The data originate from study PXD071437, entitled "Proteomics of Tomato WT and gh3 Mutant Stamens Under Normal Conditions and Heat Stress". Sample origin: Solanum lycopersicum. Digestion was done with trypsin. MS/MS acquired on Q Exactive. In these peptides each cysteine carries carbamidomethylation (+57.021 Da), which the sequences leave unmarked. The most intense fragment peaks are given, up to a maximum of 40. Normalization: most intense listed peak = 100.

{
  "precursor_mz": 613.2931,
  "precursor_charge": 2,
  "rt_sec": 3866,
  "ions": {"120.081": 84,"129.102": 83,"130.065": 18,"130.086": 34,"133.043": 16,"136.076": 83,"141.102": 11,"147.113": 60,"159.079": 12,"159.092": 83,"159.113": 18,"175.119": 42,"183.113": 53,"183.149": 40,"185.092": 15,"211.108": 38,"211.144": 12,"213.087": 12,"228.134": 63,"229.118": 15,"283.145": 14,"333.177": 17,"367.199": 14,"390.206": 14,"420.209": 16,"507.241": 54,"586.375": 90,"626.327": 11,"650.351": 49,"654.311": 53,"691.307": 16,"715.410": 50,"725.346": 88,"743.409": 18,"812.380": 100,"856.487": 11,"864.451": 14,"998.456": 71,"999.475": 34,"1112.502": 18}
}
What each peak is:
y1 +K: 147.113
y3 +GE: 333.177
y4 +S: 420.209
y5 +S: 507.241
y6 +F: 654.311
y7 +A: 725.346
y8 +S: 812.380
y9 +W: 998.456
y10 +N: 1112.502
b2 +LN: 228.134
y1-18: 129.102
y1-17: 130.086
b2-17: 211.108
Imm-F: 120.081
Imm-W: 159.092
Candidate peptides:
1. LNWSAFSSGEK - very strong, 99%
Mods: none; Elemental formula: C55H80N14O18; Calculated monoisotopic mass: 1224.5775 Da; Precursor error: -4.8 ppm; Intensity explained: 56%; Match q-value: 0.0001; Stretches of unproven order: G9-E10